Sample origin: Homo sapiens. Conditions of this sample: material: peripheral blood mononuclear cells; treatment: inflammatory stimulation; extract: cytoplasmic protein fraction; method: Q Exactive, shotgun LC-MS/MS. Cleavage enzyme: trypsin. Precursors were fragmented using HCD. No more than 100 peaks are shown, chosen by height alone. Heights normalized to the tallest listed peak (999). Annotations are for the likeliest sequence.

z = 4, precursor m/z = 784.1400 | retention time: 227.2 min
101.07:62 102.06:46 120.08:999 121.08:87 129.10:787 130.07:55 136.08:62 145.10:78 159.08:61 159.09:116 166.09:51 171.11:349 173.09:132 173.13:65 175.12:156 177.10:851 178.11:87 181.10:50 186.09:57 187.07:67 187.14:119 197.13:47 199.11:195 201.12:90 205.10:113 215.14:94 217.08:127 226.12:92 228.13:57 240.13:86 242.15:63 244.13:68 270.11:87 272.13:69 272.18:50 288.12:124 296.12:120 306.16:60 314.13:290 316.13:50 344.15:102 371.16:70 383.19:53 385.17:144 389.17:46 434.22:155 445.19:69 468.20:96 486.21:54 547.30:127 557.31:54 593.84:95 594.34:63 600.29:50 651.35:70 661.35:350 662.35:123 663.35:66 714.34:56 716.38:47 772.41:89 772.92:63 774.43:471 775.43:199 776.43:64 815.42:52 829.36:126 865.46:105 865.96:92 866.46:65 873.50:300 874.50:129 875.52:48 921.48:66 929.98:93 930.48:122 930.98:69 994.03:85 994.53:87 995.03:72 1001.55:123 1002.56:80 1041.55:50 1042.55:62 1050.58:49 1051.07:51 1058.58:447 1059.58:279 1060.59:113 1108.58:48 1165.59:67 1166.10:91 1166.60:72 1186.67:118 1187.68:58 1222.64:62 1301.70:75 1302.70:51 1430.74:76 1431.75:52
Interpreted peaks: y1 (175.12) | y2 (306.16) | y3 (434.22) | y4 (547.30) | y5 (661.35) | y6 (774.43) | y7 (873.50) | y8 (1001.55) | y9 (1058.58) | y10 (1186.67) | y10(2+) (593.84) | y11 (1301.70) | y11(2+) (651.35) | y12 (1430.74) | y13(2+) (772.41) | y14(2+) (865.46) | y15(2+) (929.98) | y16(2+) (994.03) | y19(2+) (1165.59) | b2 (205.10) | y9-17 (1041.55) | a2 (177.10) | internal-AT-28 (145.10) | internal-DA-28 (159.08) | internal-PT-28 (171.11) | internal-AT (173.09) | internal-PT-18 (181.10) | internal-GQ (186.09) | internal-DA (187.07) | internal-TL-28 (187.14) | internal-TL-18 (197.13) | internal-PT (199.11) | internal-TL (215.14) | internal-TD (217.08) | internal-QV (228.13) | internal-IQ (242.15) | internal-DK (244.13) | internal-TDA-18 (270.11) | internal-TDA (288.12) | internal-PTD-18 (296.12) | internal-PTD (314.13) | internal-EW (316.13) | internal-LDD (344.15) | internal-PTDA (385.17) | internal-TDAT (389.17) | internal-TLDD (445.19) | internal-IKEW (557.31) | Imm-Q (101.07) | Imm-E (102.06) | Imm-F (120.08) | Imm-W (159.09) | Imm-F isotope (121.08) | a2 isotope (178.11) | y10(2+) isotope (594.34) | y5 isotope (662.35) | y5 2nd isotope (663.35) | y13(2+) isotope (772.92) | y6 isotope (775.43) | y6 2nd isotope (776.43) | y14(2+) isotope (865.96) | y14(2+) 2nd isotope (866.46) | y7 isotope (874.50) | y15(2+) isotope (930.48) | y15(2+) 2nd isotope (930.98) | y16(2+) isotope (994.53) | y16(2+) 2nd isotope (995.03) | y8 isotope (1002.56) | y9-17 isotope (1042.55) | y9 isotope (1059.58) | y9 2nd isotope (1060.59) | y19(2+) isotope (1166.10) | y19(2+) 2nd isotope (1166.60) | y10 isotope (1187.68) | y11 isotope (1302.70) | y12 isotope (1431.75)
Likeliest peptide: GFPTDATLDDIKEWLEDKGQVLNIQMR isolated at M+1
Match probability: 90%
Theoretical neutral mass: 3131.5598 Da; Matched intensity: 81%; Observed mass: 3132.531 Da (M+1 peak); Residues whose order the peaks leave open: G1-F2, P3-L8, D9-I11